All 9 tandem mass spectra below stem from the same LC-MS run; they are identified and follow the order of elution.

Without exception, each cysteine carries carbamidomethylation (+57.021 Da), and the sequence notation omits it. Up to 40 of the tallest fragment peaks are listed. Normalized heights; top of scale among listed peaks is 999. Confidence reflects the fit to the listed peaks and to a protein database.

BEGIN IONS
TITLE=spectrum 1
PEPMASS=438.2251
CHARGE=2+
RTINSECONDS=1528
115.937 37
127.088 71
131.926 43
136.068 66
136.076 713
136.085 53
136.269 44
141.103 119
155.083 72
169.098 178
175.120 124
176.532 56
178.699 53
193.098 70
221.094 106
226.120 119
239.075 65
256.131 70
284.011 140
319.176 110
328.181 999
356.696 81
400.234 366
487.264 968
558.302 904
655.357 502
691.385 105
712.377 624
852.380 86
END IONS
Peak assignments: int(GP-28) at 127.088, imm. Y at 136.076, int(PA-28) at 141.103, int(GP) at 155.083, int(PA) at 169.098, y1 at 175.120, a2 at 193.098, b2 at 221.094, int(PQ) at 226.120, int(PAS) at 256.131, y6-18^2+ at 319.176, y6^2+ at 328.181, y7^2+ at 356.696, y3 at 400.234, y4 at 487.264, y5 at 558.302, y6 at 655.357, y7 at 712.377
Leading candidate: YGPASPQR
Match probability: 99%
Precursor mass error: +6.8 ppm

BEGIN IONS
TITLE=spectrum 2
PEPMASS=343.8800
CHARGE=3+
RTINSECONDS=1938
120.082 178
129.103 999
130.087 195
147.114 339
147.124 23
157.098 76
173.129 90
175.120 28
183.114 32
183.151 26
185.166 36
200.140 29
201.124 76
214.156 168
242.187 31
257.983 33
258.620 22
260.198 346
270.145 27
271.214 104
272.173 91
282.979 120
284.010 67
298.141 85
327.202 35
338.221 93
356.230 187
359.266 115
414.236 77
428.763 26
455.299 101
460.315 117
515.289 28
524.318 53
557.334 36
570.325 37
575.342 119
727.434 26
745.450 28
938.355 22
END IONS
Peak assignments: a1 at 129.103, y1-17 at 130.087, y1 at 147.114, b1 at 157.098, int(TV-28) at 173.129, int(TV-18) at 183.114, int(KA) at 200.140, int(TV) at 201.124, y2-18 at 242.187, y2 at 260.198, b3-18 at 338.221, b3 at 356.230, y3 at 359.266, int(KAVD) at 414.236, y8-17^2+ at 428.763, b4 at 455.299, y4 at 460.315, y5-18 at 557.334, b5 at 570.325, y5 at 575.342, y7-18 at 727.434, y7 at 745.450
Leading candidate: (carb)-LKAVDTVLK
Match probability: 90%
Precursor mass error: -4.7 ppm

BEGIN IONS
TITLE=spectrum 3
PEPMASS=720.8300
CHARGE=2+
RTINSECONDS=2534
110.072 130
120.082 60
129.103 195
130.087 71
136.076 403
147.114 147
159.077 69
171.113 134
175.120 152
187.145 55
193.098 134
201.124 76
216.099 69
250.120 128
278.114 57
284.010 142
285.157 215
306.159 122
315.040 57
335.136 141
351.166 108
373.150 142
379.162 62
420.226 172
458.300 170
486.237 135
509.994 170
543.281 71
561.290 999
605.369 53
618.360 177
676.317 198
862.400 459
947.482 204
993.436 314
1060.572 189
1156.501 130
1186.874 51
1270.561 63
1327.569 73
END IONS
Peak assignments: y1-18 at 129.103, y1-17 at 130.087, imm. Y at 136.076, y1 at 147.114, b2 at 171.113, int(NY-28) at 250.120, int(NY) at 278.114, b3 at 285.157, int(GNY) at 335.136, y5-18 at 543.281, y5 at 561.290, y6 at 676.317, y7 at 862.400, y8 at 993.436, y9 at 1156.501, y11 at 1327.569
Leading candidate: IGNYMWDPTTN(deam)K
Match probability: 99%
Precursor mass error: +4.4 ppm

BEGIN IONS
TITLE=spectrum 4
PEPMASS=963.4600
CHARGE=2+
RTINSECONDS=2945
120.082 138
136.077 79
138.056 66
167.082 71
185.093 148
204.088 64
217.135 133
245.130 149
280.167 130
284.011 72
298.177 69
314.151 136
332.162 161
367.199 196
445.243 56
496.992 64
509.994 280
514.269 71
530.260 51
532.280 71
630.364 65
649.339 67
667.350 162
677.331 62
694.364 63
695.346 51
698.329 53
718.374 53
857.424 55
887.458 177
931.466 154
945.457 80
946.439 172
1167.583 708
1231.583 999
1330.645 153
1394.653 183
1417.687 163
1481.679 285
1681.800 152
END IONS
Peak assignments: imm. F at 120.082, imm. Y at 136.077, int(PS-18) at 167.082, int(PS) at 185.093, a2 at 217.135, b2 at 245.130, int(PSL-18) at 280.167, int(PSL) at 298.177, b3-18 at 314.151, b3 at 332.162, b4 at 445.243, b5-18 at 514.269, b5 at 532.280, y6-64 at 630.364, a6 at 667.350, b6-18 at 677.331, y6 at 694.364, b6 at 695.346, y7 at 857.424, precursor-64^2+ at 931.466, y10-64 at 1167.583, y10 at 1231.583, y11-64 at 1330.645, y11 at 1394.653, y12-64 at 1417.687, y12 at 1481.679, y14 at 1681.800
Leading candidate: FPSLSYPNYYTLM(ox)TGR
Match probability: 90%
Precursor mass error: +1.3 ppm

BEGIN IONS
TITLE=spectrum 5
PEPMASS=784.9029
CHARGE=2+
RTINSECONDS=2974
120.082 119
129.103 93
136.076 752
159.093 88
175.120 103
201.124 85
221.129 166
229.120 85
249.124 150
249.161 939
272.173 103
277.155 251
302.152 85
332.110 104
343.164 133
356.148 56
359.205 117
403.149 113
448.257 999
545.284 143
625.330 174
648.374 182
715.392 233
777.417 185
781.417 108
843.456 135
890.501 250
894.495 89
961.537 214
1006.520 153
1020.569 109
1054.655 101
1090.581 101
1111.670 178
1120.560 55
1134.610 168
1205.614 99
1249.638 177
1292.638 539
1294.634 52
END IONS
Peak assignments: imm. F at 120.082, y1-18 at 129.103, imm. Y at 136.076, int(IS) at 201.124, a2 at 249.161, b2 at 277.155, int(PGF) at 302.152, int(SDE) at 332.110, int(SDEA) at 403.149, y4 at 448.257, y6 at 648.374, y7 at 777.417, y8 at 890.501, y9 at 961.537, y10 at 1090.581, y11 at 1205.614, y12 at 1292.638
Leading candidate: YISDEALESLPGFK
Match probability: 99%
Precursor mass error: +9.1 ppm

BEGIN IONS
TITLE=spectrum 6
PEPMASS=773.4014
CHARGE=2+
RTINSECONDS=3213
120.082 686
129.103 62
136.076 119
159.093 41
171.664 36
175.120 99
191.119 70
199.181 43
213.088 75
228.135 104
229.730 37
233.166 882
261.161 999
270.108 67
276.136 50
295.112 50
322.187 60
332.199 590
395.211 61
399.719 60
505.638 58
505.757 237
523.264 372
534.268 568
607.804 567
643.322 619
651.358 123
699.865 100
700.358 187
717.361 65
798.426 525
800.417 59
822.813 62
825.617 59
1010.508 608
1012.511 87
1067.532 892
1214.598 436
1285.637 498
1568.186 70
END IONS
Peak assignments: imm. F at 120.082, y1 at 175.120, int(PD) at 213.088, a2 at 233.166, b2 at 261.161, int(GPD) at 270.108, int(AFG) at 276.136, y2 at 322.187, b3 at 332.199, y6^2+ at 399.719, y8^2+ at 505.757, y4 at 523.264, y9^2+ at 534.268, y10^2+ at 607.804, y11^2+ at 643.322, y5 at 651.358, y12^2+ at 699.865, y6 at 798.426, y8 at 1010.508, y9 at 1067.532, y10 at 1214.598, y11 at 1285.637
Leading candidate: FLAFGPDFKSNFR
Match probability: 99%
Precursor mass error: +6.9 ppm

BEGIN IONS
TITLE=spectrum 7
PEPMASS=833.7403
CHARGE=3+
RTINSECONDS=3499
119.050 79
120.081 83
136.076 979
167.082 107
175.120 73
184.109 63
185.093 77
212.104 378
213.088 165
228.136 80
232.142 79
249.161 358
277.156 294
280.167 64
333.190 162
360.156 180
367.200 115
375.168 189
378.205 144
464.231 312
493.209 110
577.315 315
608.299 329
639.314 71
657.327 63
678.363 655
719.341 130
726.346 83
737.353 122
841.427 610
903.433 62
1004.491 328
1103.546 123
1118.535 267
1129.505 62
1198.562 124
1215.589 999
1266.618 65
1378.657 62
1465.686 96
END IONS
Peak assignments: imm. F at 120.081, imm. Y at 136.076, int(PS-18) at 167.082, y1 at 175.120, int(PN-28) at 184.109, int(PS) at 185.093, int(PN) at 212.104, int(PD) at 213.088, y2 at 232.142, a2 at 249.161, b2 at 277.156, y3 at 333.190, int(PDF) at 360.156, int(YPN) at 375.168, b3 at 378.205, y4 at 464.231, y5 at 577.315, y10^2+ at 608.299, int(PDFPSL) at 657.327, y6 at 678.363, b6-18 at 719.341, b6 at 737.353, y7 at 841.427, b8-18 at 903.433, y8 at 1004.491, b10-18 at 1103.546, y9 at 1118.535, y10-17 at 1198.562, y10 at 1215.589, b11-18 at 1266.618, y11 at 1378.657, y12 at 1465.686
Leading candidate: YLTPDFPSLSYPNYYTLMTGR
Match probability: 99%
Precursor mass error: +6.5 ppm

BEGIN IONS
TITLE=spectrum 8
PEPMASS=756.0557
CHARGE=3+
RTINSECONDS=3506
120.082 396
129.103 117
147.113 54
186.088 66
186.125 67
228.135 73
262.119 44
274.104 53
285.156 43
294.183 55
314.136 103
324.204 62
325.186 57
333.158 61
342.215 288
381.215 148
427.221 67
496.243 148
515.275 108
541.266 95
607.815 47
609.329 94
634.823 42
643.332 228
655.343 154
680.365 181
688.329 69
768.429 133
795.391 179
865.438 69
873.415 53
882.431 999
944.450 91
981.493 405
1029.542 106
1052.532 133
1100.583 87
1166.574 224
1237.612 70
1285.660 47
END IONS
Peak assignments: imm. F at 120.082, y1-18 at 129.103, y1 at 147.113, int(AN) at 186.088, int(IN) at 228.135, int(NF) at 262.119, int(SDA) at 274.104, int(NAV) at 285.156, y2 at 294.183, int(PTD) at 314.136, b3-18 at 324.204, b3-17 at 325.186, int(NFA) at 333.158, b3 at 342.215, y3 at 381.215, int(PTDI) at 427.221, y4 at 496.243, b9^2+ at 515.275, int(PTDIN) at 541.266, b11^2+ at 607.815, y5 at 609.329, b12-17^2+ at 634.823, b12^2+ at 643.332, b6 at 655.343, y6 at 680.365, int(PTDINF) at 688.329, b7 at 768.429, y7 at 795.391, b8-17 at 865.438, y8 at 882.431, y9 at 981.493, b9 at 1029.542, y10 at 1052.532, b10 at 1100.583, y11 at 1166.574, y12 at 1237.612, b12 at 1285.660
Leading candidate: KNVPTDINFANAVSDALDSFK
Match probability: 99%
Precursor mass error: +7.7 ppm

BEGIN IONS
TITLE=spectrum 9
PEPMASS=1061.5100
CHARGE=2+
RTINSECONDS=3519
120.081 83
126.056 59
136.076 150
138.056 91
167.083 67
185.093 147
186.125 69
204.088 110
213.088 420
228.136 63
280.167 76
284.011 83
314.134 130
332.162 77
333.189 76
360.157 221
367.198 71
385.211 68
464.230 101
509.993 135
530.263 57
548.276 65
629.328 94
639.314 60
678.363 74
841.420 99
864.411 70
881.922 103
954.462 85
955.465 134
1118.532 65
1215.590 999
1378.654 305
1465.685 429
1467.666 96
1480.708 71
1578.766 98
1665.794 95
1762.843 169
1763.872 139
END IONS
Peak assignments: imm. F at 120.081, imm. Y at 136.076, a2 at 185.093, b2 at 213.088, a3 at 332.162, y3 at 333.189, b3 at 360.157, int(PSLS) at 385.211, y4 at 464.230, int(PSLSY) at 548.276, b6-18 at 639.314, y6 at 678.363, y7 at 841.420, y15^2+ at 881.922, y16^2+ at 955.465, y10 at 1215.590, y11 at 1378.654, y12 at 1465.685, y13 at 1578.766, y14 at 1665.794, y15 at 1762.843
Leading candidate: PDFPSLSYPNYYTLMTGR
Match probability: 99%
Precursor mass error: +8.3 ppm

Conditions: Origin (species): Homo sapiens. How were the ions fragmented? By HCD.